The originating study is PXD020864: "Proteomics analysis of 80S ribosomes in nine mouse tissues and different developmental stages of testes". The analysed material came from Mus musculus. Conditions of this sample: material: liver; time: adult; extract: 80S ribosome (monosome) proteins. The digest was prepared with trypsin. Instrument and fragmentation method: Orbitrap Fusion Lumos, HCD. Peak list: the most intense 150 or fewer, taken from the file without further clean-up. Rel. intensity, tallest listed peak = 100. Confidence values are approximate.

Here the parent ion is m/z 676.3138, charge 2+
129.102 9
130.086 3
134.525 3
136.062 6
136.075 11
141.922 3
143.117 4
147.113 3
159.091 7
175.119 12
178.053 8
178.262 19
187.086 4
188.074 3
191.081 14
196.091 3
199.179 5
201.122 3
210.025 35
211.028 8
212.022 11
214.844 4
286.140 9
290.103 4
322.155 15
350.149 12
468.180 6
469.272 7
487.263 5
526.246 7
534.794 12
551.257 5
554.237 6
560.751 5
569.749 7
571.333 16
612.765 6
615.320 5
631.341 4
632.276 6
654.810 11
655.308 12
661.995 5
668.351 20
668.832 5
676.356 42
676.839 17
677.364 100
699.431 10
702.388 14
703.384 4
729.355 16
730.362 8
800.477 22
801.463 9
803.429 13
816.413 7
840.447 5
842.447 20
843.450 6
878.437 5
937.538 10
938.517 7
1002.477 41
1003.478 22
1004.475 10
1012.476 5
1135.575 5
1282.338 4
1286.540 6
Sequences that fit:
1. YWC[+57.0215]LNQSAGPR, 99%
Calculated mass: 1350.6139 Da | Precursor error: -0.6 ppm | Source protein: Stimulated by retinoic acid gene 6 protein-like (Stra6l, Q9DBN1) | Observed mass: 1350.613 Da | Order not shown by the fragments: Y1-W2, L4-N5, S7-P10
Assigned peaks: 1002.477 -> y9; 1003.478 -> y9 13C; 842.447 -> y8; 322.155 -> a2; 175.119 -> y1; 350.149 -> b2; 136.075 -> imm Y; 1004.475 -> y9 13C2; 159.091 -> imm W; 843.450 -> y8 13C; 487.263 -> y5; 615.320 -> y6